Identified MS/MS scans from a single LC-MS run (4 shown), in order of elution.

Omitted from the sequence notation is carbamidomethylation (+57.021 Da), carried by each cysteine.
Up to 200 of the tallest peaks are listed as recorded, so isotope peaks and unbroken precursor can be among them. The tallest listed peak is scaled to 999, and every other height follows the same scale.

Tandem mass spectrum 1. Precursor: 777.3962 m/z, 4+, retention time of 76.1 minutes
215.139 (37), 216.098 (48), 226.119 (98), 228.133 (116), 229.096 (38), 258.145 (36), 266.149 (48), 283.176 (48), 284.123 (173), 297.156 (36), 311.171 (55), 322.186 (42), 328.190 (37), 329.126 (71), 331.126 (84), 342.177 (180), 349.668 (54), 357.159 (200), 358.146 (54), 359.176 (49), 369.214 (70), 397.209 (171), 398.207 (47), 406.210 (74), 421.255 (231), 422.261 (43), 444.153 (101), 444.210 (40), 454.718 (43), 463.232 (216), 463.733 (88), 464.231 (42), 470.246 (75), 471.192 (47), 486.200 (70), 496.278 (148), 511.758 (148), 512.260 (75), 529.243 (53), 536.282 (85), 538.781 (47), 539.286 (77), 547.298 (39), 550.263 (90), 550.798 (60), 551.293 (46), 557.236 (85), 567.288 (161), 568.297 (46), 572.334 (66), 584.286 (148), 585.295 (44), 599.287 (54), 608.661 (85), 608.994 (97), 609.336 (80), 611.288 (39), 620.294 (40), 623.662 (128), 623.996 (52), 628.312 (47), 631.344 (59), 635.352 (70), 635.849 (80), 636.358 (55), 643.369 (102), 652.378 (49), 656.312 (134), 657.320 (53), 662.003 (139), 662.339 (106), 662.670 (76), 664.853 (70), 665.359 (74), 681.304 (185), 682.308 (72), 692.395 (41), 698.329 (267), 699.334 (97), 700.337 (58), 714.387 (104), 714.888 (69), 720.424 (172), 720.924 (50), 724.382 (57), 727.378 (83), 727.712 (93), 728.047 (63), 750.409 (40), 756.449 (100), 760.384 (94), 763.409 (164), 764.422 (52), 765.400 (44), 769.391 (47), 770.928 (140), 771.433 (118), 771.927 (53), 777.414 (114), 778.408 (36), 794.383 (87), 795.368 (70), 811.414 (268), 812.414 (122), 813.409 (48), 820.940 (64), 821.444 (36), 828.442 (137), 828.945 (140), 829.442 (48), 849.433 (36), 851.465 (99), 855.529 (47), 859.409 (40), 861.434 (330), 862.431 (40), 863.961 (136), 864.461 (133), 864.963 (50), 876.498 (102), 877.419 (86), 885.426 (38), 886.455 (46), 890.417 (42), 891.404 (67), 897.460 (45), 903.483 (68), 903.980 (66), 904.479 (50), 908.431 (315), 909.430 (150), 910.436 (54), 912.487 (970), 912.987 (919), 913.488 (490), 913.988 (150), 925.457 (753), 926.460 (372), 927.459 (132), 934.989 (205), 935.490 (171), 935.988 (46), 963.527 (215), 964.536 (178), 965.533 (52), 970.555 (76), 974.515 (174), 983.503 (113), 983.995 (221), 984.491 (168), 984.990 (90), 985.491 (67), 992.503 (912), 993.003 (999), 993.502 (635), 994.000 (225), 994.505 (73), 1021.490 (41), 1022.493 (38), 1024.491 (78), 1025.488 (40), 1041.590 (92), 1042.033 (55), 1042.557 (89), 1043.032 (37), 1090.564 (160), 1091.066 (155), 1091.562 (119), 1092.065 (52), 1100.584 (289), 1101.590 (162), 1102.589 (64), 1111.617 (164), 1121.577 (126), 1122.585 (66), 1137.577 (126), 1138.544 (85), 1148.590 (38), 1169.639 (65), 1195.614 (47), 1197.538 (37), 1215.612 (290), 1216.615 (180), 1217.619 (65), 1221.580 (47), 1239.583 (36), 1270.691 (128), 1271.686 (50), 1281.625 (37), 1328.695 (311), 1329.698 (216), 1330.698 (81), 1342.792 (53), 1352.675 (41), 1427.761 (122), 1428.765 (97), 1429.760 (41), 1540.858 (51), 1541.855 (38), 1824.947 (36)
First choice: LGGNPQMINPVCPADLVIDHSIQVDFVR isolated at M+2
Certainty: 99%
Matched intensity: 71%
Peak assignments:
* 226.119 = int. PQ
* 228.133 = b3
* 284.123 = int. PAD
* 311.171 = int. NPV
* 329.126 = int. CPA
* 342.177 = b4
* 357.159 = int. PQM
* 359.176 = int. MIN
* 397.209 = int. PADL
* 421.255 = y3
* 422.261 = y3 iso1
* 444.153 = int. CPAD
* 470.246 = int. PQMI
* 496.278 = int. PADLV
* 536.282 = y4
* 550.263 = b6-NH3
* 550.798 = y9++
* 567.288 = b6
* 584.286 = int. PQMIN
* 585.295 = int. PQMIN iso1
* 608.661 = y16+++
* 608.994 = y16+++ iso1
* 635.352 = y5
* 636.358 = y5 iso1
* 662.003 = y17+++
* 662.339 = y17+++ iso1
* 662.670 = y17+++ iso2
* 664.853 = y11++
* 665.359 = y11++ iso1
* 681.304 = b7-NH3
* 682.308 = b7-NH3 iso1
* 698.329 = b7
* 699.334 = b7 iso1
* 700.337 = b7 iso2
* 714.387 = y12++
* 714.888 = y12++ iso1
* 727.378 = y19+++
* 727.712 = y19+++ iso1
* 728.047 = y19+++ iso2
* 763.409 = y6
* 770.928 = y13++
* 771.433 = y13++ iso1
* 794.383 = b8-NH3
* 811.414 = b8
* 812.414 = b8 iso1
* 828.442 = y14++
* 828.945 = y14++ iso1
* 829.442 = y14++ iso2
* 863.961 = y15++
* 864.461 = y15++ iso1
* 864.963 = y15++ iso2
* 876.498 = y7
* 897.460 = a9
* 903.483 = y16-H2O++
* 903.980 = y16-H2O++ iso1
* 904.479 = y16-H2O++ iso2
* 908.431 = b9-NH3
* 909.430 = b9-NH3 iso1
* 910.436 = b9-NH3 iso2
* 912.487 = y16++
* 912.987 = y16++ iso1
* 913.488 = y16++ iso2
* 913.988 = y16++ iso3
* 925.457 = b9
* 926.460 = b9 iso1
* 927.459 = b9 iso2
* 963.527 = y8
* 964.536 = y8 iso1
* 965.533 = y8 iso2
* 983.503 = y17-H2O++
* 983.995 = y17-NH3++
* 984.491 = y17-NH3++ iso1
* 984.990 = y17-NH3++ iso2
* 985.491 = y17-NH3++ iso3
* 992.503 = y17++
* 993.003 = y17++ iso1
* 993.502 = y17++ iso2
* 994.000 = y17++ iso3
* 1042.033 = y18++
* 1090.564 = y19++
* 1091.066 = y19++ iso1
* 1091.562 = y19++ iso2
* 1092.065 = y19++ iso3
* 1100.584 = y9
* 1101.590 = y9 iso1
* 1102.589 = y9 iso2
* 1121.577 = b11
* 1122.585 = b11 iso1
* 1195.614 = y21-NH3++
* 1215.612 = y10
* 1216.615 = y10 iso1
* 1217.619 = y10 iso2
* 1328.695 = y11
* 1329.698 = y11 iso1
* 1330.698 = y11 iso2
* 1427.761 = y12
* 1428.765 = y12 iso1
* 1429.760 = y12 iso2
* 1540.858 = y13
* 1541.855 = y13 iso1

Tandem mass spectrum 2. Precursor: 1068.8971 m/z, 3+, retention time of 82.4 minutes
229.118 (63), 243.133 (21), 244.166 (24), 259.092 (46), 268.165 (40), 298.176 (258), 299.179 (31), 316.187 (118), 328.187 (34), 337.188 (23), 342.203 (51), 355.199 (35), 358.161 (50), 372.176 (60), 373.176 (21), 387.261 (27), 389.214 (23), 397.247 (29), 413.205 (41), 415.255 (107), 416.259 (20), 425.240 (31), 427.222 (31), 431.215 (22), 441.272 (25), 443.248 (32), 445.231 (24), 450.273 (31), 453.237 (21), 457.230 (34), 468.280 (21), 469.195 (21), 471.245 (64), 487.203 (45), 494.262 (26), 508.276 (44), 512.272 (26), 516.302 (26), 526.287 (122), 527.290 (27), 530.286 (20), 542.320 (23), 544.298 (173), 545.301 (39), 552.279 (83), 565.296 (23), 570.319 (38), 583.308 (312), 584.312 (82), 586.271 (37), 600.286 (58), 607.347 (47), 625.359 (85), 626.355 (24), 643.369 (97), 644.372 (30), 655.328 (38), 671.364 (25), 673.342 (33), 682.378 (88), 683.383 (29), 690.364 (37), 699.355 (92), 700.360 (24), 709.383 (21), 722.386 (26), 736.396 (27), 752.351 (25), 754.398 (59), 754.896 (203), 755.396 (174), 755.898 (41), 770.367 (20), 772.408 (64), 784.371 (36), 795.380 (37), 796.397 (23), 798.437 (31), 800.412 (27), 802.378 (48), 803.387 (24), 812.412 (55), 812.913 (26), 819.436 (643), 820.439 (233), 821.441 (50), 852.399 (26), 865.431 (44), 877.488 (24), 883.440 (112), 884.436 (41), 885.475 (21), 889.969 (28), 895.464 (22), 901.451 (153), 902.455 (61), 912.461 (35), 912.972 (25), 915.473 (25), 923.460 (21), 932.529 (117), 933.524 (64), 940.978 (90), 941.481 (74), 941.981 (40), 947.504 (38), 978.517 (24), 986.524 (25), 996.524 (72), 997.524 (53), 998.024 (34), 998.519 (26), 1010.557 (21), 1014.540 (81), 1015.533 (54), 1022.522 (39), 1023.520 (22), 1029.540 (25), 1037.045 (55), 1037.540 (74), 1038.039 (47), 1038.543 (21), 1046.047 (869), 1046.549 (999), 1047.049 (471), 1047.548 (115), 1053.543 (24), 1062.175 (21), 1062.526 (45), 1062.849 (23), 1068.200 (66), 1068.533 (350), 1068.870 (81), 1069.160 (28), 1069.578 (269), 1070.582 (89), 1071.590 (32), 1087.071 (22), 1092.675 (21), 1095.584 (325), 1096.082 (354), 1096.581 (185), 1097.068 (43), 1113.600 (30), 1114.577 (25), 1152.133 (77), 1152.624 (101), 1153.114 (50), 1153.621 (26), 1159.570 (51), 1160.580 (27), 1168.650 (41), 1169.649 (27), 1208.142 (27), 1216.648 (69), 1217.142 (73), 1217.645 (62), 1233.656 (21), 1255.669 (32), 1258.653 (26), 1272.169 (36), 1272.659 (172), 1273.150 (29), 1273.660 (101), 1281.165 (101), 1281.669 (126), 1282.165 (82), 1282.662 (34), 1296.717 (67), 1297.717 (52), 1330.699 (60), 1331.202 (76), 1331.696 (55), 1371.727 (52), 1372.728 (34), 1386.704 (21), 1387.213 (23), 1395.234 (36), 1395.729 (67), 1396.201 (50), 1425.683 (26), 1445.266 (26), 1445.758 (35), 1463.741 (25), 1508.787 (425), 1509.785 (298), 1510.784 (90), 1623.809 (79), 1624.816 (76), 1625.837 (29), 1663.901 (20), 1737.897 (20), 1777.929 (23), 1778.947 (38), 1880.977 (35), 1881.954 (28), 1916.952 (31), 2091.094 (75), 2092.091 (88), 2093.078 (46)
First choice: TTIVEVEEIVPLGSIDPDQVHLPGIYVDR isolated at M+1
Certainty: 99%
Matched intensity: 75%
Peak assignments:
* 229.118 = int. VE
* 243.133 = int. EI
* 259.092 = int. EE
* 268.165 = int. PLG
* 298.176 = b3-H2O
* 299.179 = b3-H2O iso1
* 316.187 = b3
* 328.187 = int. VEV
* 342.203 = int. IVE
* 355.199 = int. PLGS
* 358.161 = int. EVE
* 372.176 = int. EEI
* 373.176 = int. EEI iso1
* 387.261 = a4
* 389.214 = y3
* 397.247 = b4-H2O
* 413.205 = int. SIDP
* 415.255 = b4
* 416.259 = b4 iso1
* 441.272 = int. IVEV
* 443.248 = int. TIVE
* 457.230 = int. VEVE
* 468.280 = int. PLGSI
* 471.245 = int. VEEI
* 487.203 = int. EVEE
* 516.302 = a5
* 526.287 = b5-H2O
* 527.290 = b5-H2O iso1
* 544.298 = b5
* 545.301 = b5 iso1
* 552.279 = y4
* 583.308 = int. PLGSID
* 584.312 = int. PLGSID iso1
* 625.359 = b6-H2O
* 643.369 = b6
* 644.372 = b6 iso1
* 722.386 = y6
* 754.398 = b7-H2O
* 754.896 = y13++
* 755.396 = y13++ iso1
* 755.898 = y13++ iso2
* 772.408 = b7
* 812.412 = y14++
* 812.913 = y14++ iso1
* 819.436 = y7
* 820.439 = y7 iso1
* 821.441 = y7 iso2
* 883.440 = b8-H2O
* 884.436 = b8-H2O iso1
* 901.451 = b8
* 902.455 = b8 iso1
* 912.461 = y16++
* 932.529 = y8
* 933.524 = y8 iso1
* 940.978 = y17++
* 941.481 = y17++ iso1
* 941.981 = y17++ iso2
* 996.524 = b9-H2O
* 997.524 = b9-H2O iso1
* 998.519 = b9-H2O iso2
* 1014.540 = b9
* 1037.045 = y19-H2O++
* 1037.540 = y19-H2O++ iso1
* 1038.039 = y19-H2O++ iso2
* 1038.543 = y19-H2O++ iso3
* 1046.047 = y19++
* 1046.549 = y19++ iso1
* 1047.049 = y19++ iso2
* 1047.548 = y19++ iso3
* 1087.071 = y20-NH3++
* 1095.584 = y20++
* 1096.082 = y20++ iso1
* 1096.581 = y20++ iso2
* 1113.600 = b10
* 1152.133 = y21++
* 1168.650 = y10
* 1169.649 = y10 iso1
* 1208.142 = y22-NH3++
* 1216.648 = y22++
* 1217.142 = y22++ iso1
* 1217.645 = y22++ iso2
* 1272.169 = y23-H2O++
* 1272.659 = y23-NH3++
* 1273.150 = y23-NH3++ iso1
* 1281.165 = y23++
* 1281.669 = y23++ iso1
* 1282.165 = y23++ iso2
* 1282.662 = y23++ iso3
* 1296.717 = y11
* 1297.717 = y11 iso1
* 1330.699 = y24++
* 1331.202 = y24++ iso1
* 1331.696 = y24++ iso2
* 1386.704 = y25-NH3++
* 1387.213 = y25-NH3++ iso1
* 1395.234 = y25++
* 1395.729 = y25++ iso1
* 1508.787 = y13
* 1509.785 = y13 iso1
* 1510.784 = y13 iso2
* 1623.809 = y14
* 1624.816 = y14 iso1
* 1880.977 = y17
* 2091.094 = y19
* 2092.091 = y19 iso1
* 2093.078 = y19 iso2

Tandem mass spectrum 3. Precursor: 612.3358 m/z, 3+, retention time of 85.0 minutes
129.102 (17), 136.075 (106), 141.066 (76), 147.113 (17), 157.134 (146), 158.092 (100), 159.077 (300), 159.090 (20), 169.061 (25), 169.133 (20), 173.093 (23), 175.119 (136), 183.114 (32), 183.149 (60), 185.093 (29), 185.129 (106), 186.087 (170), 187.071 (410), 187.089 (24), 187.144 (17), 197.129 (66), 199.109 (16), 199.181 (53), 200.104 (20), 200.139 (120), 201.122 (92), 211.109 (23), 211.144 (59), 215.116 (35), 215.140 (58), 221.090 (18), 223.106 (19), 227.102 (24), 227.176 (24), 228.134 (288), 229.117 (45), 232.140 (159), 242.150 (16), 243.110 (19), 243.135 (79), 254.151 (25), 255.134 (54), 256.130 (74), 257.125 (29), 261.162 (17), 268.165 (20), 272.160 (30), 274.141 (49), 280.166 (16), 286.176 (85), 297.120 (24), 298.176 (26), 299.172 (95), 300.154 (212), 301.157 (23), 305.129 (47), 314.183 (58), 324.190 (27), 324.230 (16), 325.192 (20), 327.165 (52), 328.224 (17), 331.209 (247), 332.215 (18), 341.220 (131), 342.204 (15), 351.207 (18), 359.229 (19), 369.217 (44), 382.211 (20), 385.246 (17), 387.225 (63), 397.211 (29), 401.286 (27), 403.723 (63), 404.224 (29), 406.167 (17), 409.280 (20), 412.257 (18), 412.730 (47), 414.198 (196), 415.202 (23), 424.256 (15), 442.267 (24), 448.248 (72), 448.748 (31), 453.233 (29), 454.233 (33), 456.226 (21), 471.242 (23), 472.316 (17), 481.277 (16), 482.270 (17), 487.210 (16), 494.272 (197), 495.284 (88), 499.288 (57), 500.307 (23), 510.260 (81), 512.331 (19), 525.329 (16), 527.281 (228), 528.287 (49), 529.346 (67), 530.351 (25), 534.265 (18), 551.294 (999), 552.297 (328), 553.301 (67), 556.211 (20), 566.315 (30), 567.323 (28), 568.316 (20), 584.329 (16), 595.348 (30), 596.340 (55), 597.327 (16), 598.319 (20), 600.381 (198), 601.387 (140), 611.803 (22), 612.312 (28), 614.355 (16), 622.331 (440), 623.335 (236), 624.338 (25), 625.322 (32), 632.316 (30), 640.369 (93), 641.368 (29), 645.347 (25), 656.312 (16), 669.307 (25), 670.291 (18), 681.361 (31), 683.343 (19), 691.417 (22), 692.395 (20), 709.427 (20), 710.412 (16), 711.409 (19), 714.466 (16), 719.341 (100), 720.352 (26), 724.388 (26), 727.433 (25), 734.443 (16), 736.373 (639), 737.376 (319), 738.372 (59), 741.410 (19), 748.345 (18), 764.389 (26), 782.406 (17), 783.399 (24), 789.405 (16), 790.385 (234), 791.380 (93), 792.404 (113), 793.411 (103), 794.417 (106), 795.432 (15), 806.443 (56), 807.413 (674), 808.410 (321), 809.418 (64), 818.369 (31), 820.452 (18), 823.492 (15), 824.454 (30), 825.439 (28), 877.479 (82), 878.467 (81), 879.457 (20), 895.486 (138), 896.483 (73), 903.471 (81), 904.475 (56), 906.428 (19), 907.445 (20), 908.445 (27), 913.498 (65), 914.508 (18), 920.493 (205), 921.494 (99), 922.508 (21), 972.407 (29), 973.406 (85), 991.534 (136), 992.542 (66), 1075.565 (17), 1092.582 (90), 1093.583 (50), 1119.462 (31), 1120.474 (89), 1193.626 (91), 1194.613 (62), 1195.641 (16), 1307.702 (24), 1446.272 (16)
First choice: DALNLLTTAIANAGYVGR isolated at M+2
Certainty: 99%
Matched intensity: 71%
Peak assignments:
* 136.075 = imm(Y)
* 157.134 = int. AL-CO
* 158.092 = y1-NH3
* 159.077 = a2
* 169.061 = b2-H2O
* 173.093 = int. TA
* 175.119 = y1
* 185.129 = int. AL
* 186.087 = int. AN
* 187.071 = b2
* 187.089 = int. AN iso1
* 187.144 = int. LT-CO
* 197.129 = int. LT-H2O
* 199.181 = int. LL-CO
* 200.139 = int. LN-CO
* 215.116 = y2-NH3
* 215.140 = int. LT
* 221.090 = int. GY
* 227.176 = int. LL
* 228.134 = int. LN
* 232.140 = y2
* 243.110 = int. NAG
* 256.130 = int. TTA-H2O
* 257.125 = int. ANA
* 268.165 = int. TAI-H2O
* 272.160 = a3
* 274.141 = int. TTA
* 286.176 = int. TAI
* 299.172 = int. ALN
* 300.154 = b3
* 301.157 = b3 iso1
* 314.183 = y3-NH3
* 328.224 = int. LLT
* 331.209 = y3
* 332.215 = y3 iso1
* 341.220 = int. LNL
* 387.225 = int. LTTA
* 412.257 = int. ALNL
* 414.198 = b4
* 415.202 = b4 iso1
* 442.267 = int. NLLT
* 494.272 = y4
* 499.288 = a5
* 510.260 = b5-NH3
* 527.281 = b5
* 528.287 = b5 iso1
* 534.265 = y5-NH3
* 551.294 = y5
* 552.297 = y5 iso1
* 553.301 = y5 iso2
* 622.331 = y6
* 623.335 = y6 iso1
* 624.338 = y6 iso2
* 640.369 = b6
* 641.368 = b6 iso1
* 645.347 = y13-NH3++
* 719.341 = y7-NH3
* 724.388 = b7-NH3
* 736.373 = y7
* 737.376 = y7 iso1
* 738.372 = y7 iso2
* 741.410 = b7
* 790.385 = y8-NH3
* 807.413 = y8
* 808.410 = y8 iso1
* 809.418 = y8 iso2
* 824.454 = b8-H2O
* 825.439 = b8-NH3
* 895.486 = b9-H2O
* 896.483 = b9-H2O iso1
* 903.471 = y9-NH3
* 904.475 = y9-NH3 iso1
* 913.498 = b9
* 914.508 = b9 iso1
* 920.493 = y9
* 921.494 = y9 iso1
* 991.534 = y10
* 992.542 = y10 iso1
* 1092.582 = y11
* 1093.583 = y11 iso1
* 1193.626 = y12

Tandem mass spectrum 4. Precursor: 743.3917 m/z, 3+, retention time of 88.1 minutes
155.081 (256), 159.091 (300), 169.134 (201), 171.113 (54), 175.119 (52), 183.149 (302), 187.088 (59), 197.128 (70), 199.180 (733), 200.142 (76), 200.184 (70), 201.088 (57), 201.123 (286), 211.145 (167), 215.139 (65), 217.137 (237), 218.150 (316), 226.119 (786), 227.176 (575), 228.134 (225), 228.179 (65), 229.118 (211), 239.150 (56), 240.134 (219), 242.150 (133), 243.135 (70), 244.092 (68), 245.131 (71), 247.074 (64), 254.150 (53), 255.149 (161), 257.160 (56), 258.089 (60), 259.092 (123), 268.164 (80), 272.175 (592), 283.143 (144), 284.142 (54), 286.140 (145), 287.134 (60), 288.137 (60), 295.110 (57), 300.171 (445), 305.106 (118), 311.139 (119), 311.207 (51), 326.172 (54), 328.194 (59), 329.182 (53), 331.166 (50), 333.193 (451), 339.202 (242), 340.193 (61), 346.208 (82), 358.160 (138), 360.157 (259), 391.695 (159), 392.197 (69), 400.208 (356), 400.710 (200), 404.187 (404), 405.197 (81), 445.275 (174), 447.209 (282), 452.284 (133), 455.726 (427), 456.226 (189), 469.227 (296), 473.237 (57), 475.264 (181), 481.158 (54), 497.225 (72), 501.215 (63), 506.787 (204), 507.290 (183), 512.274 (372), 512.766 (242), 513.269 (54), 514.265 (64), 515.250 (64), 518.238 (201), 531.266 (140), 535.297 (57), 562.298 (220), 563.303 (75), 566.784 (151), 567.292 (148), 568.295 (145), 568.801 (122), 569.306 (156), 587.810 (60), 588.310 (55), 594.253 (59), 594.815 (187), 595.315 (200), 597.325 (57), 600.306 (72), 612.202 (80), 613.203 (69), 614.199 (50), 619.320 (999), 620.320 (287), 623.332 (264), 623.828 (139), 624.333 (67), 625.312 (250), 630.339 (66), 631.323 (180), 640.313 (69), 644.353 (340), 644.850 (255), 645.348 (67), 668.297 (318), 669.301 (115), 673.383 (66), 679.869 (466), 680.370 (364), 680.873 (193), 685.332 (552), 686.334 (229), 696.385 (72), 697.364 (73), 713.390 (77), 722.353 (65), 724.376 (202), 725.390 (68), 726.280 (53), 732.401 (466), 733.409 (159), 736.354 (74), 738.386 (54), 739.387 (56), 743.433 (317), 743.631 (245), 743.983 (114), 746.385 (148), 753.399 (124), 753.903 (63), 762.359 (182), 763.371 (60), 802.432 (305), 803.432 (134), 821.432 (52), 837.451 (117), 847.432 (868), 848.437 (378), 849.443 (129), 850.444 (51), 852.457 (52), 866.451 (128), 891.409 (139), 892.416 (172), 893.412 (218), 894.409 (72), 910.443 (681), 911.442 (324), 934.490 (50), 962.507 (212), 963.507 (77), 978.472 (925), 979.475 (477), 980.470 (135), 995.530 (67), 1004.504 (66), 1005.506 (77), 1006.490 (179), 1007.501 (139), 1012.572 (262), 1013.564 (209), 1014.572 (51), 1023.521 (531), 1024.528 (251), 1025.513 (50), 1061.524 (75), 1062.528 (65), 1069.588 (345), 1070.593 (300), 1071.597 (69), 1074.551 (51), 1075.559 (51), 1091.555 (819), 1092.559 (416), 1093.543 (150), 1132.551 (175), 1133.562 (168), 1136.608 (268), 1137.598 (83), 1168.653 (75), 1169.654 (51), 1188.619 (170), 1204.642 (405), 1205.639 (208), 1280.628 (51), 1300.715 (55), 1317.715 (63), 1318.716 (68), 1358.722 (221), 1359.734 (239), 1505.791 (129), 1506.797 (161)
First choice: WLVDGNPQIILMDIGSAAWK isolated at M+1
Certainty: 99%
Matched intensity: 38%
Peak assignments:
* 159.091 = imm(W)
* 272.175 = a2
* 286.140 = int. DIG
* 287.134 = int. GSAA
* 300.171 = b2
* 329.182 = int. IGSA
* 333.193 = y2
* 339.202 = int. PQI
* 360.157 = int. LMD
* 452.284 = int. PQII
* 475.264 = y4
* 514.265 = b4
* 562.298 = y5
* 563.303 = y5 iso1
* 619.320 = y6
* 620.320 = y6 iso1
* 668.297 = b6-NH3
* 669.301 = b6-NH3 iso1
* 685.332 = b6
* 686.334 = b6 iso1
* 732.401 = y7
* 733.409 = y7 iso1
* 847.432 = y8
* 848.437 = y8 iso1
* 849.443 = y8 iso2
* 850.444 = y8 iso3
* 893.412 = b8-NH3
* 894.409 = b8-NH3 iso1
* 910.443 = b8
* 911.442 = b8 iso1
* 978.472 = y9
* 979.475 = y9 iso1
* 980.470 = y9 iso2
* 995.530 = a9
* 1005.506 = b9-H2O
* 1006.490 = b9-NH3
* 1007.501 = b9-NH3 iso1
* 1023.521 = b9
* 1024.528 = b9 iso1
* 1091.555 = y10
* 1092.559 = y10 iso1
* 1136.608 = b10
* 1204.642 = y11
* 1205.639 = y11 iso1
* 1317.715 = y12
* 1318.716 = y12 iso1

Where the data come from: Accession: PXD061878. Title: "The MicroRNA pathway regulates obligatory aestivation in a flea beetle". The material is from Psylliodes chrysocephalus. Sample details: material: whole body, adult females (pool of 4). Proteins were proteolysed with trypsin. Spectra were recorded on Q Exactive using HCD fragmentation.